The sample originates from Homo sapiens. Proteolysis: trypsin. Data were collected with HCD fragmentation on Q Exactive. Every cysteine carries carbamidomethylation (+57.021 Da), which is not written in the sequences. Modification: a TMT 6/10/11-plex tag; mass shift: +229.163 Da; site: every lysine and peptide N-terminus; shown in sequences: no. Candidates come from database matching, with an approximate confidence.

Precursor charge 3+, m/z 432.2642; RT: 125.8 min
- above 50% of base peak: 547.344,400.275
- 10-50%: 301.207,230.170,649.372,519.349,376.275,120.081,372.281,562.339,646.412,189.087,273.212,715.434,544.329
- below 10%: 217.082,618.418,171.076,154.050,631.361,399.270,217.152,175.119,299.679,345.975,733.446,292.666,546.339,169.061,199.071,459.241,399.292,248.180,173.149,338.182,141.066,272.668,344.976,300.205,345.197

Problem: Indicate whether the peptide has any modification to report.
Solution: No, nothing to report.

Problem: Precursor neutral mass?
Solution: 1293.771 Da, where the mass equals 3 times (m/z − 1.00728).

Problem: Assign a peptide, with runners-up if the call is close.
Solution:
1. AVFVSEGK (prob. 0.99)

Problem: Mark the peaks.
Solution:
376.275,y1
217.152,y2²⁺
562.339,y3
649.372,y4
301.207,b1
400.275,b2
547.344,b3
646.412,b4
733.446,b5
544.329,y3-H2O
272.668,y3-H2O²⁺
631.361,y4-H2O
715.434,b5-H2O
273.212,a1
372.281,a2
519.349,a3
618.418,a4
189.087,SE-CO internal
199.071,SE-H2O internal
217.082,SE internal
120.081,F immonium
230.170,tag ion

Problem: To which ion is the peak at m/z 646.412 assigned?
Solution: What appears at m/z 646.412 is b4, namely the first 4 residues (AVFV), charge 1+.

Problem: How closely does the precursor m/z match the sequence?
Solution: From the calculated m/z, 432.2639, an error of +0.7 ppm follows.